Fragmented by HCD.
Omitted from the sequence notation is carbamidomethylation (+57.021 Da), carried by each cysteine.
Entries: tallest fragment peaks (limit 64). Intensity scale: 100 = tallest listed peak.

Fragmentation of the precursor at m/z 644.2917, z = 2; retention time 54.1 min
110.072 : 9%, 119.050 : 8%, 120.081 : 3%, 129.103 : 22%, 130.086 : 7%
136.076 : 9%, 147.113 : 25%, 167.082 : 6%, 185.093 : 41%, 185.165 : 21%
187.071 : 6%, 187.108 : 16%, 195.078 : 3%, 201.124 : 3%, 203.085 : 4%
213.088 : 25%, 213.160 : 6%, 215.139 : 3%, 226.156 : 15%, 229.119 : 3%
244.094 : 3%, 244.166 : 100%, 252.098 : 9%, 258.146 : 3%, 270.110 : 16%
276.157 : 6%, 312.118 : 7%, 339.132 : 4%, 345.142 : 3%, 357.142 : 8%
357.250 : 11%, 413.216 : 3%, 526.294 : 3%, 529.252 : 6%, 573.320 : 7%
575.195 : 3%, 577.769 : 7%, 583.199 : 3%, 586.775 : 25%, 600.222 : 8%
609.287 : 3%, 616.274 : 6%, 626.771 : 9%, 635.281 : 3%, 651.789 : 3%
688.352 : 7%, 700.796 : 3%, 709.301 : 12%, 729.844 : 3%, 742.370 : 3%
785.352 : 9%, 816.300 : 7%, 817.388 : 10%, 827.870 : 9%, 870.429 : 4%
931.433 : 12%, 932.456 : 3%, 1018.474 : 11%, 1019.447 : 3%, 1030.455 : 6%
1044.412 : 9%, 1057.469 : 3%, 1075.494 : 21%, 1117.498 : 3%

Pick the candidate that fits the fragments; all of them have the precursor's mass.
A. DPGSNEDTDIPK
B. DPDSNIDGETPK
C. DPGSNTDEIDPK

A: DPGSNEDTDIPK.

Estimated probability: 0.99
Peak identities: 147.113: y1, 244.166: y2, 357.250: y3, 573.320: y5, 688.352: y6, 817.388: y7, 931.433: y8, 1018.474: y9, 1075.494: y10, 586.775: y11(2+), 213.088: b2, 270.110: b3, 357.142: b4, 600.222: b6, 816.300: b8, 1044.412: b10, 129.103: y1-18, 130.086: y1-17, 226.156: y2-18, 1057.469: y10-18, 529.252: y10-18(2+), 577.769: y11-18(2+), 195.078: b2-18, 252.098: b3-18, 339.132: b4-18, 583.199: b6-17, 185.093: a2, 635.281: precursor-18(2+), 201.124: int DI-28, 229.119: int DI, 244.094: int NE